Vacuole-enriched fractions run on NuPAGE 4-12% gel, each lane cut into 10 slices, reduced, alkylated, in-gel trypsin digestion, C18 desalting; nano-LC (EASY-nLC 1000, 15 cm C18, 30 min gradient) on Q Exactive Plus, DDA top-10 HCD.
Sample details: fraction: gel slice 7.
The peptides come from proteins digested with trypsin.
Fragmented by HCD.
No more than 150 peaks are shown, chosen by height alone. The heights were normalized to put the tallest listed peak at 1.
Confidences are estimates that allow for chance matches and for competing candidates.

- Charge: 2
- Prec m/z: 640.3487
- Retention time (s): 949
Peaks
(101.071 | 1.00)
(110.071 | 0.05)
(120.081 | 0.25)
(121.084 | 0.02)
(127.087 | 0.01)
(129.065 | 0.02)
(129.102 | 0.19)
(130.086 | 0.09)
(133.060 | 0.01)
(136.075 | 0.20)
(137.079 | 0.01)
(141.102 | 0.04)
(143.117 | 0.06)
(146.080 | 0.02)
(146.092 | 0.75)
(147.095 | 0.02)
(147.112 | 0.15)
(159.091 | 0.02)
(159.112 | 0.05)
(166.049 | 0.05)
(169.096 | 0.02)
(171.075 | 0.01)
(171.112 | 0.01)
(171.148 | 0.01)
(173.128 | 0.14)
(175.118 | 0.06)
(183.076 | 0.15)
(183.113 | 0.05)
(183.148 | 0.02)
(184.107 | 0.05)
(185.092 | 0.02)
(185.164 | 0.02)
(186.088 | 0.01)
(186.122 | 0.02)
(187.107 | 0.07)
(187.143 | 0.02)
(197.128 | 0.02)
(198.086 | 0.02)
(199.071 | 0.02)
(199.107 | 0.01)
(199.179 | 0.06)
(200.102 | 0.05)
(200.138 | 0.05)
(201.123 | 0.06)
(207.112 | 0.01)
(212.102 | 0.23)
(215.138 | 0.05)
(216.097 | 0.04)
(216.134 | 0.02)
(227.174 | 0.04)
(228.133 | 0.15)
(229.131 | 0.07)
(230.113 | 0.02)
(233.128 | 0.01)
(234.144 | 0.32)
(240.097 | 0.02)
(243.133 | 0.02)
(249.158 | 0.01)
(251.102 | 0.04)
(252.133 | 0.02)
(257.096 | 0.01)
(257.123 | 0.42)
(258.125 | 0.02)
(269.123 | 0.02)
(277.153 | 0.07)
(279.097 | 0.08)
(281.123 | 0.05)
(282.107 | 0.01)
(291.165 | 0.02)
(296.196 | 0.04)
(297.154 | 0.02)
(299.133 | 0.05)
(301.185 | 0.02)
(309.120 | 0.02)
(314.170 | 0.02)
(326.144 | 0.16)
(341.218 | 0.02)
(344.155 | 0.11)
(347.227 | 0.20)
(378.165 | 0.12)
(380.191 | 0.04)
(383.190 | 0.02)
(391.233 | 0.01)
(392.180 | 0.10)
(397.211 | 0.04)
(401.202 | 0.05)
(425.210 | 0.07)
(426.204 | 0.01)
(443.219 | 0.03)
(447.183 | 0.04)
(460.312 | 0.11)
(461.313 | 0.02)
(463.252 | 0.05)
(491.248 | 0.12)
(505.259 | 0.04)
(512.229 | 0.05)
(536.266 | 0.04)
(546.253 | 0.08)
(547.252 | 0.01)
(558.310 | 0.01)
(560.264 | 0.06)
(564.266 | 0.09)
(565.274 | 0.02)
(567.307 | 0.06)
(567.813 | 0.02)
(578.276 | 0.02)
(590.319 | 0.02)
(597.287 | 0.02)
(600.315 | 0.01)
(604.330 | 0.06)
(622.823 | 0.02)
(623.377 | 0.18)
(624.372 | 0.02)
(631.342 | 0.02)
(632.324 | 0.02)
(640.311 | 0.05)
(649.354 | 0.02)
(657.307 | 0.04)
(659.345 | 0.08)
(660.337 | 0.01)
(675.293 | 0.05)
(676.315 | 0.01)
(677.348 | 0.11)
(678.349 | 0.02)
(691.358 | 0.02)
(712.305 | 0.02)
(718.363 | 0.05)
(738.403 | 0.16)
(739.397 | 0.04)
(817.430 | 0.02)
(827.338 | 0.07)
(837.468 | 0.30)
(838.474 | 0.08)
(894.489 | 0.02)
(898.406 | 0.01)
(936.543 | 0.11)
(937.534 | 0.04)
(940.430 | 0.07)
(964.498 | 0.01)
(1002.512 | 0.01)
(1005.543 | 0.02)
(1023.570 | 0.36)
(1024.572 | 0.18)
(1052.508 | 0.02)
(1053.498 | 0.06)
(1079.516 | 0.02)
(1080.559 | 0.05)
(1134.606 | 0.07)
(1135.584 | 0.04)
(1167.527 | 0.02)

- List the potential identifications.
  (cam)-AQSVVDYLISK 0.85 / something else 0.15

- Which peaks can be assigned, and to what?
  101.07 is a1; 129.07 is b1; 129.10 is y1-18; 130.09 is y1-17; 136.08 is immonium Y; 137.08 is immonium Y 13C; 147.11 is y1; 159.11 is SV-28 internal; 169.10 is SV-18 internal; 173.13 is IS-28 internal; 183.11 is IS-18 internal; 187.11 is SV internal; 198.09 is QS-18 internal; 199.18 is LI-28 internal; 201.12 is IS internal; 216.10 is QS internal; 216.13 is y2-18; 227.17 is LI internal; 229.13 is a2; 234.14 is y2; 240.10 is b2-17; 249.16 is YL-28 internal; 251.10 is DY-28 internal; 257.12 is b2; 258.13 is b2 13C; 277.15 is YL internal; 279.10 is DY internal; 314.17 is VVD internal; 326.14 is b3-18; 344.16 is b3; 347.23 is y3; 378.17 is VDY internal; 392.18 is DYL internal; 401.20 is SVVD internal; 425.21 is b4-18; 443.22 is b4; 460.31 is y4; 461.31 is y4 13C; 491.25 is VDYL internal; 567.31 is y10-18^2; 567.81 is y10-18^2 13C; 623.38 is y5; 631.34 is p-18^2; 738.40 is y6; 837.47 is y7; 838.47 is y7 13C; 936.54 is y8; 1023.57 is y9; 1024.57 is y9 13C; 1134.61 is y10-17